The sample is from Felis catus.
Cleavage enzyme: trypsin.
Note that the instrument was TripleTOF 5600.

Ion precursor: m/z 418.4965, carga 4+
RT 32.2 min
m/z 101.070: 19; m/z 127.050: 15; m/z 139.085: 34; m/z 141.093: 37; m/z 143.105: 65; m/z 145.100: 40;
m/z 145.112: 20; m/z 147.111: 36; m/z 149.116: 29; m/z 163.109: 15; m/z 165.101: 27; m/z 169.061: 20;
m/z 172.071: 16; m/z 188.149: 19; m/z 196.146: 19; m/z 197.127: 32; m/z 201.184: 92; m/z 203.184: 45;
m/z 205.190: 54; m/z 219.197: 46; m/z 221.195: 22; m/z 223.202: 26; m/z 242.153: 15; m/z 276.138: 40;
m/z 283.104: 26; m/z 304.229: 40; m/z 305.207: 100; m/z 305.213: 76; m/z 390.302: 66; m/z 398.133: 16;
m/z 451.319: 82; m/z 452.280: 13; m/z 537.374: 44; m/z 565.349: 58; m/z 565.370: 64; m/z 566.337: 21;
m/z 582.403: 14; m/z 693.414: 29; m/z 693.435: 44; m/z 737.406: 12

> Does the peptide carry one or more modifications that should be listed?
Yes, the peptide bears an iTRAQ 8-plex tag on the N-terminus and an iTRAQ 8-plex tag on K9.

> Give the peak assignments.
y1 +K(itraq8) = 451.319, y2 +D = 566.337, y4 +GN = 737.406, b2 +(itraq8)-LF = 565.370, b3 +Q = 693.414, a1 = 390.302, a2 = 537.374, imm(Q) = 101.070, whole tag = 305.213

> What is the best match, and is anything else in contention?
(itraq8)-LFQIQGNDK(itraq8)
Confidence: 98%

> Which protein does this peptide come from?
HP domain-containing protein (AVIL, A0ABI7X9F4), residues 514 to 522.

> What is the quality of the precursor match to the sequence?
Expected m/z 418.4976; deviation -2.6 ppm.